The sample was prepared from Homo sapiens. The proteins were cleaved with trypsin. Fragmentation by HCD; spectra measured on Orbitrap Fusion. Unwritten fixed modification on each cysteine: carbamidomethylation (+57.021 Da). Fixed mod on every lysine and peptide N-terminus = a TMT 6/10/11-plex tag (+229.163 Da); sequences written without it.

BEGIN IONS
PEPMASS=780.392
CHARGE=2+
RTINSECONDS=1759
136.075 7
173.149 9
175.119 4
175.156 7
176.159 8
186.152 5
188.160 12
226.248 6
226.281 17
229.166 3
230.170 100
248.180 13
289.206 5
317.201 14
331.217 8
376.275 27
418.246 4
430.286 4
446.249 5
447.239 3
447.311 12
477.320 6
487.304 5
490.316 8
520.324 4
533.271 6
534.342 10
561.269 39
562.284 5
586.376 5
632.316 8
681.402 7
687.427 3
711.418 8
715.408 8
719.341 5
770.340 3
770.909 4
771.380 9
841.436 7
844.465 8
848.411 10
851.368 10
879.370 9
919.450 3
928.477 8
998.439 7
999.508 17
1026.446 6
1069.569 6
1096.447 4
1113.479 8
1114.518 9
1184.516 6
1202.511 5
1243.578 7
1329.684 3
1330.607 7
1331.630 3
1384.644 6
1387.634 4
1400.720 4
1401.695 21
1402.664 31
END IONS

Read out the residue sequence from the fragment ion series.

The 2+ precursor at m/z 780.392 corresponds to a neutral mass of 1558.769 Da.

y series, read from the C-terminus, beginning at water plus a proton (19.018):
y1 376.275: +357.257 = K(+229.16)
y2 447.311: +71.036 = A
y3 534.342: +87.031 = S
y4 681.402: +147.060 = F
y5 841.436: +160.034 = C(+57.02)
y6 928.477: +87.041 = S
y7 999.508: +71.031 = A
y8 1114.518: +115.010 = D
y9 1243.578: +129.060 = E
Beyond the last y ion, up to the whole peptide (MH+): 316.20 = S with the terminal +229.16

Starting from a proton (1.007), the b series reads from the N-terminus:
b1 317.201: +316.194 = S with the terminal +229.16
b2 446.249: +129.048 = E
b3 561.269: +115.020 = D
b4 632.316: +71.047 = A
b5 719.341: +87.025 = S
b6 879.370: +160.029 = C(+57.02)
b7 1026.446: +147.076 = F
b8 1113.479: +87.033 = S
b9 1184.516: +71.037 = A
Interval from the last b ion to the full peptide (MH+ less H2O): 357.25 = K(+229.16)

The match is the peptide SEDASCFSAK. Its calculated mass is 1558.770 Da.

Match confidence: high, 99%
Peak annotations: 230.170: whole tag, 289.206: a1, 317.201: b1, 376.275: y1, 418.246: a2, 430.286: y2-NH3, 446.249: b2, 447.311: y2, 533.271: a3, 534.342: y3, 561.269: b3, 632.316: b4, 681.402: y4, 719.341: b5, 771.380: precursor-H2O^2+, 841.436: y5, 879.370: b6, 928.477: y6, 998.439: a7, 999.508: y7, 1026.446: b7, 1113.479: b8, 1114.518: y8, 1184.516: b9, 1243.578: y9